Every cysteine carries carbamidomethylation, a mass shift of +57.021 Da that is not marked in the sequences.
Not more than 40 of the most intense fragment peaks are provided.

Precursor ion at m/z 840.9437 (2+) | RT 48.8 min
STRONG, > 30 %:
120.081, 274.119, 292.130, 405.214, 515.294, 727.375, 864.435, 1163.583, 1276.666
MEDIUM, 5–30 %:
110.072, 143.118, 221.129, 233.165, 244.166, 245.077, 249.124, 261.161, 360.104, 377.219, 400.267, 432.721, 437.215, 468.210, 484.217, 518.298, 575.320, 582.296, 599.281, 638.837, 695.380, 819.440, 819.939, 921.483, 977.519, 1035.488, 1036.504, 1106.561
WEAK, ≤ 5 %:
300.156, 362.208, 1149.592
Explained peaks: 244.17 = y_2, 400.27 = y_3, 515.29 = y_4, 727.38 = y_6, 864.44 = y_7, 432.72 = y_7++, 977.52 = y_8, 1106.56 = y_9, 1163.58 = y_10, 582.30 = y_10++, 1276.67 = y_11, 638.84 = y_11++, 695.38 = y_12++, 292.13 = b_2, 405.21 = b_3, 518.30 = b_4, 575.32 = b_5, 274.12 = b_2-H2O, 377.22 = a_3, 233.17 = int(FI-CO), 261.16 = int(FI), 300.16 = int(IGE), 437.22 = int(GELH), 484.22 = int(PDDR), 110.07 = imm H, 120.08 = imm F
ID: [Carbamyl]-TFIIGELHPDDRPK
Probability correct: 0.99
Mods: carbamylation on the N-terminus
Formula: C75H117N21O23
Calculated monoisotopic mass: 1679.8631 Da
Precursor error: +5.8 ppm
Bonds covered: 10 of 13
Taxon: Homo sapiens

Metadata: The sample material stems from Homo sapiens. Experimental condition: clinical group: histologically normal; time: adult; material: kidney; extract: basic reversed-phase peptide fractionation; method: basic reversed-phase fractionation, LTQ Orbitrap Velos; fraction: 21. Cleaved with trypsin. Fragmentation = HCD.